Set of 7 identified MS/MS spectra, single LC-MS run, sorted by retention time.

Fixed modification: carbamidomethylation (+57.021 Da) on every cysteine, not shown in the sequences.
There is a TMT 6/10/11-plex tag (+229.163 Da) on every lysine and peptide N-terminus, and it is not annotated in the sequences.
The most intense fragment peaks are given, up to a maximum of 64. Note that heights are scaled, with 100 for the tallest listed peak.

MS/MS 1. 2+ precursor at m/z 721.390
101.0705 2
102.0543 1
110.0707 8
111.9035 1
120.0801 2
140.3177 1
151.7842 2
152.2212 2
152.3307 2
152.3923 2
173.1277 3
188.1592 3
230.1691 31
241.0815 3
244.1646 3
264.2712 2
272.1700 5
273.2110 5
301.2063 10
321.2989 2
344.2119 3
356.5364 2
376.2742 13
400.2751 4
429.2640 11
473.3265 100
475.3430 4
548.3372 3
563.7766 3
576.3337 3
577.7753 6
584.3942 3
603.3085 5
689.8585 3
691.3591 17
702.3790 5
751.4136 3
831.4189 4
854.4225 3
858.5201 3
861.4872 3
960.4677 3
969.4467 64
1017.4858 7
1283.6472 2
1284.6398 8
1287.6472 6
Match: AQFDYDPK 99%
Formula: C61[13C]8H102N12[15N]2O19
Share of listed intensity explained: 70%
Order not shown by the fragments: none
Assignments: 101.0705 imm. Q, 120.0801 imm. F, 230.1691 intact tag, 273.2110 a1, 301.2063 b1, 376.2742 y1, 429.2640 b2, 473.3265 y2, 548.3372 a3, 576.3337 b3, 691.3591 b4, 751.4136 y4, 854.4225 b5, 969.4467 b6
Another precursor seems to contribute: GNAMVEEGHFAAEDVK, 3+, precursor 721.37. Ions: 475.3430 y2, 603.3085 b4, 702.3790 b5, 831.4189 b6, 861.4872 y6, 960.4677 b7, 1017.4858 b8

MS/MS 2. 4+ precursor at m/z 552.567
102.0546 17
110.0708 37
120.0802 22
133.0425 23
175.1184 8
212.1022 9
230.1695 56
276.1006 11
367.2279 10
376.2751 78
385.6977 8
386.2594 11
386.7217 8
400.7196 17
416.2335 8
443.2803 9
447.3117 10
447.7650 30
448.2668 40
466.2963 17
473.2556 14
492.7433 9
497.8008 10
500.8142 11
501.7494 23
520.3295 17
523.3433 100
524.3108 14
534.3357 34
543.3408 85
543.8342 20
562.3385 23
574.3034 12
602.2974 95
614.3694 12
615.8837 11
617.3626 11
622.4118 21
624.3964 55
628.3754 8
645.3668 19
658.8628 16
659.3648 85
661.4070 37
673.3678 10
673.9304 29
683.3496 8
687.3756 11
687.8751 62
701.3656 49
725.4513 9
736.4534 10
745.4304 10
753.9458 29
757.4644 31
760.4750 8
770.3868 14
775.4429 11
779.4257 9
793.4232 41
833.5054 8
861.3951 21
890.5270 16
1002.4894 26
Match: GEGEVCVKGPNVFK 99%
Formula: C90[13C]12H166N21[15N]3O27S
Share of listed intensity explained: 58%
Order not shown by the fragments: G1-E2
Assignments: 102.0546 imm. E, 120.0802 imm. F, 133.0425 imm. C(cam), 212.1022 int(PN), 230.1695 intact tag, 376.2751 y1, 416.2335 b2, 473.2556 b3, 523.3433 y2, 574.3034 a4, 602.2974 b4, 615.8837 y7-NH3(2+), 617.3626 int(CVK), 622.4118 y3, 624.3964 y7(2+), 659.3648 b8(2+), 673.3678 a5, 673.9304 y8(2+), 683.3496 b5-H2O, 687.8751 b9(2+), 701.3656 b5, 736.4534 y4, 745.4304 y9-NH3(2+), 753.9458 y9(2+), 793.4232 b11(2+), 833.5054 y5, 861.3951 b6, 890.5270 y6

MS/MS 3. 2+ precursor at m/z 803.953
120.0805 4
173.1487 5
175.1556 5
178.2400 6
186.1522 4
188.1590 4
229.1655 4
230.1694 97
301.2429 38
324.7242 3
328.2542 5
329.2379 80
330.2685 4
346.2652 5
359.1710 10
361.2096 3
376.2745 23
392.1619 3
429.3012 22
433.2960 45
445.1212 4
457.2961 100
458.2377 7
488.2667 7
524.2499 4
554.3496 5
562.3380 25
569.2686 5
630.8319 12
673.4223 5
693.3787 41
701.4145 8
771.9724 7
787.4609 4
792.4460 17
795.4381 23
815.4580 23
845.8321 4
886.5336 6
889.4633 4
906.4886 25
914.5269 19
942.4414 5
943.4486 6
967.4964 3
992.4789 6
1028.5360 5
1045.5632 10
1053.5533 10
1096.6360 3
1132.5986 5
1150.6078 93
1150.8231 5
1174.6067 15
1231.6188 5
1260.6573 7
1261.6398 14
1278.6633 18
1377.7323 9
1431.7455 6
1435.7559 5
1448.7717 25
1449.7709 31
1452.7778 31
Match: VQPFNVMEGK 99%
Formula: C67[13C]8H121N15[15N]2O19S
Share of listed intensity explained: 79%
Order not shown by the fragments: none
Assignments: 120.0805 imm. F, 230.1694 intact tag, 301.2429 a1, 329.2379 b1, 359.1710 int(PFN), 376.2745 y1, 429.3012 a2, 433.2960 y2, 457.2961 b2, 458.2377 int(PFNV), 554.3496 b3, 562.3380 y3, 630.8319 y9-H2O(2+), 673.4223 a4, 693.3787 y4, 701.4145 b4, 787.4609 a5, 792.4460 y5, 795.4381 precursor-NH3(2+), 815.4580 b5, 886.5336 a6, 889.4633 y6-NH3, 906.4886 y6, 914.5269 b6, 1028.5360 b7-NH3, 1045.5632 b7, 1053.5533 y7, 1132.5986 y8-H2O, 1150.6078 y8, 1174.6067 b8, 1260.6573 y9-H2O, 1261.6398 y9-NH3, 1278.6633 y9

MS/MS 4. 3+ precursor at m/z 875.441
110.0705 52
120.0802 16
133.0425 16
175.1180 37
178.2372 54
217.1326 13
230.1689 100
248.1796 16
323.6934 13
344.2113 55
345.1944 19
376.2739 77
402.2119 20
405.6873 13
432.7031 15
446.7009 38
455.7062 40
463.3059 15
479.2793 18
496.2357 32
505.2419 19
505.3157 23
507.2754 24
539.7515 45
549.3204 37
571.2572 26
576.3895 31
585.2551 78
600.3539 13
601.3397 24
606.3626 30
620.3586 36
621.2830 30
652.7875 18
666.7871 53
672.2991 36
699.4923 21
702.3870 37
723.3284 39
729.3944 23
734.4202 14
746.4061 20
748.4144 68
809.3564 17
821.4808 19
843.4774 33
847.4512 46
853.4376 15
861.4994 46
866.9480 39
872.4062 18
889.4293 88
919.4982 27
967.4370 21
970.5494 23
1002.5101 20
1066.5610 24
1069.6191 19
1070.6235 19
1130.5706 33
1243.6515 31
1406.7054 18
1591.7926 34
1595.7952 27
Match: DPDDHTVCYLLFANQTEK 99%
Formula: C110[13C]8H180N26[15N]2O37S
Share of listed intensity explained: 37%
Order not shown by the fragments: P2-D4, A13-N14
Assignments: 110.0705 imm. H, 120.0802 imm. F, 133.0425 imm. C(cam), 230.1689 intact tag, 345.1944 b1, 376.2739 y1, 446.7009 b6-H2O(2+), 455.7062 b6(2+), 496.2357 b7-H2O(2+), 505.2419 b7(2+), 505.3157 y2, 585.2551 b8(2+), 606.3626 y3, 666.7871 b9(2+), 672.2991 b4, 723.3284 b10(2+), 734.4202 y4, 809.3564 b5, 919.4982 y6, 1066.5610 y7

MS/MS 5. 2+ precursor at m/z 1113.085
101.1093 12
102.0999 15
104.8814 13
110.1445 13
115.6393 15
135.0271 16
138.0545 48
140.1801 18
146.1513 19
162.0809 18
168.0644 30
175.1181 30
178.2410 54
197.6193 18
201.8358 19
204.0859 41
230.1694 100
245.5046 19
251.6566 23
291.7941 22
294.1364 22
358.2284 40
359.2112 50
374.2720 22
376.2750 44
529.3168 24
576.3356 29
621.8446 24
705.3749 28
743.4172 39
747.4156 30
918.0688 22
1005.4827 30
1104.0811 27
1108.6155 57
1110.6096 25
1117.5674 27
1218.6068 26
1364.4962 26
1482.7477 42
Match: EIGVDSATDTLFPAGTFVR 90%
Formula: C97[13C]4H158N23[15N]O32
Share of listed intensity explained: 39%
Order not shown by the fragments: I2-G3, V4-D5, S6-D9, L11-F12, P13-V18
Assignments: 175.1181 y1, 230.1694 intact tag, 359.2112 b1, 529.3168 b3, 743.4172 b5, 747.4156 y7, 1104.0811 precursor-H2O(2+), 1108.6155 y10, 1117.5674 b9, 1218.6068 b10, 1482.7477 y14

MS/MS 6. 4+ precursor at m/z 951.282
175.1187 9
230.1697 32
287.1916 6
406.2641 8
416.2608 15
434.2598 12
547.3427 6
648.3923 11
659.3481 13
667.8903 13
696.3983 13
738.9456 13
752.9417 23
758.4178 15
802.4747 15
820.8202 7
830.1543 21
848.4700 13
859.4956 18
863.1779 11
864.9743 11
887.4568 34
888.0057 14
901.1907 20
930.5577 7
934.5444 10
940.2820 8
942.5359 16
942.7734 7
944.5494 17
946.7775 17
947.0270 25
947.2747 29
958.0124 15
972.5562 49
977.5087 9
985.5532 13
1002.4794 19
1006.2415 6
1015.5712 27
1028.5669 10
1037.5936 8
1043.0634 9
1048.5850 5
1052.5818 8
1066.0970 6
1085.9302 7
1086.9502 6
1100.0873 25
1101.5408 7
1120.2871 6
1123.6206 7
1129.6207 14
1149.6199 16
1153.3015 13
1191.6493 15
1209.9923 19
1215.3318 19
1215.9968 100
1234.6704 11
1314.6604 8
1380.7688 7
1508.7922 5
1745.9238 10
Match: GFLTAEEKGLVNGLWGKVNVDEVGGEALGR 99%
Formula: C162[13C]12H280N41[15N]3O50
Share of listed intensity explained: 75%
Order not shown by the fragments: G24-E26, L28-G29
Assignments: 175.1187 y1, 230.1697 intact tag, 287.1916 b1, 406.2641 a2, 416.2608 y4, 434.2598 b2, 547.3427 b3, 648.3923 b4, 659.3481 y7, 667.8903 b8(2+), 696.3983 b9(2+), 752.9417 b10(2+), 758.4178 y8, 802.4747 b11(2+), 830.1543 b17(3+), 848.4700 b6, 859.4956 b12(2+), 863.1779 b18(3+), 864.9743 y15(2+), 887.4568 y9, 888.0057 b13(2+), 901.1907 b19(3+), 942.5359 y23(3+), 944.5494 b14(2+), 946.7775 precursor-H2O(4+), 947.0270 precursor-NH3(4+), 947.2747 precursor-NH3(4+) iso1, 958.0124 y16(2+), 972.5562 b21(3+), 977.5087 b7, 985.5532 y24(3+), 1002.4794 y10, 1015.5712 b22(3+), 1028.5669 y25(3+), 1037.5936 b15(2+), 1043.0634 y18(2+), 1048.5850 b23(3+), 1066.0970 b16(2+), 1085.9302 y27(3+), 1100.0873 y19(2+), 1123.6206 y28(3+), 1129.6207 b26(3+), 1149.6199 y20(2+), 1153.3015 b27(3+), 1209.9923 b29(3+), 1234.6704 y22(2+), 1314.6604 y13

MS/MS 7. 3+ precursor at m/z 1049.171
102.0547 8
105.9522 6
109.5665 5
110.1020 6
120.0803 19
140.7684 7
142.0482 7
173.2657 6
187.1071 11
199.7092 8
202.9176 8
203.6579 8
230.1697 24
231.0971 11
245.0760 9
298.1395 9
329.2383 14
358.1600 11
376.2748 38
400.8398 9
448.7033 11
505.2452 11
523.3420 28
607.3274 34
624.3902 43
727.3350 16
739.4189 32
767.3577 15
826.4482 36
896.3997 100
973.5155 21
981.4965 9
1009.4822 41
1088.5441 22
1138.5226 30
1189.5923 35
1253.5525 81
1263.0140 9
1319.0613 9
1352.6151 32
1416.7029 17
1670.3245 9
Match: VYDCELEDVTEFGGLTDFSDTFK 99%
Formula: C135[13C]8H211N27[15N]2O48S
Share of listed intensity explained: 79%
Order not shown by the fragments: Y2-D3, T10-L15
Assignments: 102.0547 imm. E, 120.0803 imm. F, 230.1697 intact tag, 231.0971 int(TE), 245.0760 int(ED), 329.2383 b1, 358.1600 int(LED), 376.2748 y1, 523.3420 y2, 607.3274 b3, 624.3902 y3, 739.4189 y4, 767.3577 b4, 826.4482 y5, 896.3997 b5, 973.5155 y6, 1009.4822 b6, 1088.5441 y7, 1138.5226 b7, 1189.5923 y8, 1253.5525 b8, 1352.6151 b9

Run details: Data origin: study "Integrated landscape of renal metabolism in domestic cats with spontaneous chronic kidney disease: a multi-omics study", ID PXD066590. Organism of origin: Felis catus. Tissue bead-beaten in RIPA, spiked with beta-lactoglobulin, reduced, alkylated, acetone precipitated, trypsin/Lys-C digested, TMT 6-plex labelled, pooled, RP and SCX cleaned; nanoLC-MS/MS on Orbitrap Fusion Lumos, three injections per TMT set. Sample conditions: material: kidney cortex. The digestion used trypsin. Mass spectrometer used: Orbitrap Fusion Lumos.